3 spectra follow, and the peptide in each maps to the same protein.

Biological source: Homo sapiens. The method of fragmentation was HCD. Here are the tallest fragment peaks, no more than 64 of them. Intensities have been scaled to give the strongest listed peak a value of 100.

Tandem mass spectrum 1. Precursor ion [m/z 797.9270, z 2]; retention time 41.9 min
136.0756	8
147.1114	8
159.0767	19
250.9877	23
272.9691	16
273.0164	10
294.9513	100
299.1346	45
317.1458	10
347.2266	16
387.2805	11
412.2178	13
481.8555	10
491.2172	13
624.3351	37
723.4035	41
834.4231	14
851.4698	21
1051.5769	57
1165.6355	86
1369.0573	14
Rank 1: SATGINSLQVNYSLK
Probability: 0.99
Next best: nothing close
Fragment assignments: 136.0756 (Y immonium), 147.1114 (y1), 159.0767 (b2), 299.1346 (b4-18), 317.1458 (b4), 347.2266 (y3), 412.2178 (b5-18), 624.3351 (y5), 723.4035 (y6), 851.4698 (y7), 1051.5769 (y9)

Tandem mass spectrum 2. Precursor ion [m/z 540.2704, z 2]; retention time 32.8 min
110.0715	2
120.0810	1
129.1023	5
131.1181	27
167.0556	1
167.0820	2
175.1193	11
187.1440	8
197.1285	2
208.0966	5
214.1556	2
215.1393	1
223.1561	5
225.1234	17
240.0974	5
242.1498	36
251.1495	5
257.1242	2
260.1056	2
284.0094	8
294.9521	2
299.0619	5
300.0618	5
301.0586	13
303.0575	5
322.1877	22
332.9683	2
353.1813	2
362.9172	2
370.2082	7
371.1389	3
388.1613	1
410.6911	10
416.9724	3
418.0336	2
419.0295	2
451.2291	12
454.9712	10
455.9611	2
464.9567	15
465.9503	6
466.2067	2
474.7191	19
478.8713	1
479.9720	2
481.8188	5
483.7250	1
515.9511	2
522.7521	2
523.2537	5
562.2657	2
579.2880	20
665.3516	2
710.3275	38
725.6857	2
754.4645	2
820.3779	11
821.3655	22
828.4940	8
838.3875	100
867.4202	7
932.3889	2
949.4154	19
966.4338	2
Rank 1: LQQMQEFR
Probability: 0.99
Next best: nothing close
Fragment assignments: 120.0810 (F immonium), 175.1193 (y1), 214.1556 (a2), 225.1234 (b2-17), 242.1498 (b2), 257.1242 (int. QQ), 260.1056 (int. QM), 322.1877 (y2), 353.1813 (b3-17), 370.2082 (b3), 388.1613 (int. QQM), 410.6911 (y6-18^2), 451.2291 (y3), 474.7191 (y7-18^2), 483.7250 (y7^2), 562.2657 (y4-17), 579.2880 (y4), 710.3275 (y5), 820.3779 (y6-18), 821.3655 (y6-17), 838.3875 (y6), 949.4154 (y7-17)

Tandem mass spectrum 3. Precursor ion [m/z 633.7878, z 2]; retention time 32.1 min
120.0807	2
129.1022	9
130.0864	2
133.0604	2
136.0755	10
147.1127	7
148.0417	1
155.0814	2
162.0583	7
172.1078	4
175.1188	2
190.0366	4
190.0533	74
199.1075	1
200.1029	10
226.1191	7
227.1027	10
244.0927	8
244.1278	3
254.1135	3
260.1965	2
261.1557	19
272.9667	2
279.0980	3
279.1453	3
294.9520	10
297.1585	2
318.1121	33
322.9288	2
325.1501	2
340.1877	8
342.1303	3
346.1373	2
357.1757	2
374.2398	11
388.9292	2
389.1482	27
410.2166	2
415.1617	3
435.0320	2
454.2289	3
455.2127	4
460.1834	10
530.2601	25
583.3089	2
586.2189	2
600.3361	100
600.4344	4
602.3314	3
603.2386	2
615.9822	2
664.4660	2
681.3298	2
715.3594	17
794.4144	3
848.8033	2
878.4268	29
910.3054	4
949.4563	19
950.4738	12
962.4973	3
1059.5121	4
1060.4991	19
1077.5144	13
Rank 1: (+42.01)-M(+15.99)QAYDPEINK
Probability: 0.99
Next best: nothing close
Fragment assignments: 129.1022 (y1-18), 130.0864 (y1-17), 136.0755 (Y immonium), 147.1127 (y1), 162.0583 (a1), 172.1078 (int. QA-28), 190.0533 (b1), 199.1075 (int. PE-28), 200.1029 (int. QA), 227.1027 (int. PE), 244.1278 (y2-17), 254.1135 (b2-64), 261.1557 (y2), 279.0980 (int. YD), 318.1121 (b2), 325.1501 (b3-64), 340.1877 (int. PEI), 342.1303 (int. DPE), 357.1757 (int. EIN), 374.2398 (y3), 389.1482 (b3), 454.2289 (int. PEIN), 455.2127 (int. DPEI), 530.2601 (y9-18^2), 583.3089 (y5-17), 600.3361 (y5), 603.2386 (b5-64), 715.3594 (y6), 878.4268 (y7), 949.4563 (y8), 1059.5121 (y9-18), 1060.4991 (y9-17), 1077.5144 (y9)

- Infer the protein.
  E3 ubiquitin-protein ligase TRIM13 (TRIM13, O60858).

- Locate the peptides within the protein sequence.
  SATGINSLQVNYSLK (62-76), MQAYDPEINK (212-221), LQQMQEFR (249-256).

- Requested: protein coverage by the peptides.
  The covered part amounts to 33 of 407 residues (8%).